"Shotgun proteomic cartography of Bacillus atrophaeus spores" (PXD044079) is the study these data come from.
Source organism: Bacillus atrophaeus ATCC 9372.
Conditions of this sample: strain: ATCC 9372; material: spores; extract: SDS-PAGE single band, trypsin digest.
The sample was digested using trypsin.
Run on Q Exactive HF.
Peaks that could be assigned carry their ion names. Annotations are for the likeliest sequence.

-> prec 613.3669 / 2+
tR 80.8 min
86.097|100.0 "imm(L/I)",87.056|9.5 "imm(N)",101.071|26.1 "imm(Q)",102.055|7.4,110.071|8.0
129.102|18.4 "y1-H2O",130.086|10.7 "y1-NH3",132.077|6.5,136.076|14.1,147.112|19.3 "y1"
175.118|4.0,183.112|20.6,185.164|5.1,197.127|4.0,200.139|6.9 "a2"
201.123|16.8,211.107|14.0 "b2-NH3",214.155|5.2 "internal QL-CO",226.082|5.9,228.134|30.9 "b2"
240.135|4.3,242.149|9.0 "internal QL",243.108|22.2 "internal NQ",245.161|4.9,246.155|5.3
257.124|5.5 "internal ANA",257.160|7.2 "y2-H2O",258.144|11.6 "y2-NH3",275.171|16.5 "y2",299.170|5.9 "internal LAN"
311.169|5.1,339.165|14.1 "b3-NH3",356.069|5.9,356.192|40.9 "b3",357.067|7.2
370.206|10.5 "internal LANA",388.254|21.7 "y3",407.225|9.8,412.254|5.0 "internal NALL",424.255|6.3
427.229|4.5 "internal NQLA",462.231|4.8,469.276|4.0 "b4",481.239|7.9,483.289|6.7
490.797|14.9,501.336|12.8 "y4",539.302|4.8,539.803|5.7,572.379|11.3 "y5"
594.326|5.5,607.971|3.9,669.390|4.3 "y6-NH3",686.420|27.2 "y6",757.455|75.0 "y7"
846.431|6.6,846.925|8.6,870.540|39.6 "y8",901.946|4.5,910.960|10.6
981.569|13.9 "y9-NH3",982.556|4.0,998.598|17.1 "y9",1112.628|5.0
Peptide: INQLANALLQK (0.99)
Elemental formula: C54H96N16O16
Monoisotopic mass: 1224.7190 Da
Precursor error: +0.2 ppm
Backbone bonds with an ion: 9 of 10
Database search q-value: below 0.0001
From protein: Acyl-CoA ligase (BATR1942_20805, A0ABM5M4F2)
Location: 37-47
Stretches of unproven order: I1-N2